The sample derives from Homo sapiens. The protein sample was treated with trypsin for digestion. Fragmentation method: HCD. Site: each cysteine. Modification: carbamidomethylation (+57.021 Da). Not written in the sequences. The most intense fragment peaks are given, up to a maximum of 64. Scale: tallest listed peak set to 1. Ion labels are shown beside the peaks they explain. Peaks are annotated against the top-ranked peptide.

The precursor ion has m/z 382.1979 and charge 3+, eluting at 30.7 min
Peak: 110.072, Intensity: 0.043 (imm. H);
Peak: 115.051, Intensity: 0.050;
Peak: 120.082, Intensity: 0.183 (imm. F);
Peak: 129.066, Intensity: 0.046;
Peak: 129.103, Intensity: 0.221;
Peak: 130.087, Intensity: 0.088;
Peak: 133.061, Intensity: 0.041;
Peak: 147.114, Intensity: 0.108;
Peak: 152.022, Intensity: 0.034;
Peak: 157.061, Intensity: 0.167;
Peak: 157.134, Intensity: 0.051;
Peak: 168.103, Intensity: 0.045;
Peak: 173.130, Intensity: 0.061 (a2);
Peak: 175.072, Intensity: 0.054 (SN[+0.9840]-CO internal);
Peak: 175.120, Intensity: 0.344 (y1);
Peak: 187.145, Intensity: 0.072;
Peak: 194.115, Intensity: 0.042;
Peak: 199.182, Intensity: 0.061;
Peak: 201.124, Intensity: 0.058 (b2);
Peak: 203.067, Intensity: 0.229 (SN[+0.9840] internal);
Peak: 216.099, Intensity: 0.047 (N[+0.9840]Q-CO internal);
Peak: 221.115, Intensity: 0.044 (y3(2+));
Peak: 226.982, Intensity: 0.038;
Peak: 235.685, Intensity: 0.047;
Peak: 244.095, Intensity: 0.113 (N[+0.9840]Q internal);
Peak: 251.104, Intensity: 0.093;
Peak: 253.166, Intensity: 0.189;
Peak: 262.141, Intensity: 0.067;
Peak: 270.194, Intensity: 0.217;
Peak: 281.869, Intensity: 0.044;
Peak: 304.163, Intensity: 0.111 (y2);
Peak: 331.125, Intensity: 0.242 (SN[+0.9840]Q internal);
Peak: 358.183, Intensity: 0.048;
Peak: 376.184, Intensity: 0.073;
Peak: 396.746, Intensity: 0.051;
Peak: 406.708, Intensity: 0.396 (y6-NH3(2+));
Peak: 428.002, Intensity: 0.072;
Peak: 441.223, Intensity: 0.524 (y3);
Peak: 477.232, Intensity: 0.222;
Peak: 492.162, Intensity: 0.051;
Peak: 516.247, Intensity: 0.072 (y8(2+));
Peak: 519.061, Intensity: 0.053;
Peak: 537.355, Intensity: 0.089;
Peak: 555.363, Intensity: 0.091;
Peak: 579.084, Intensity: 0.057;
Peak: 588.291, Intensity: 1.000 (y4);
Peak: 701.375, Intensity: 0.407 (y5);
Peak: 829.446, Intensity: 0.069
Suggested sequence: ISN[+0.9840]QIFHER (prob. 80%); else ISNQ[+0.9840]IFHER (prob. 20%)
Source protein: WD repeat-containing protein 25 (WDR25, Q64LD2)
Residues: 418-426
Species: Homo sapiens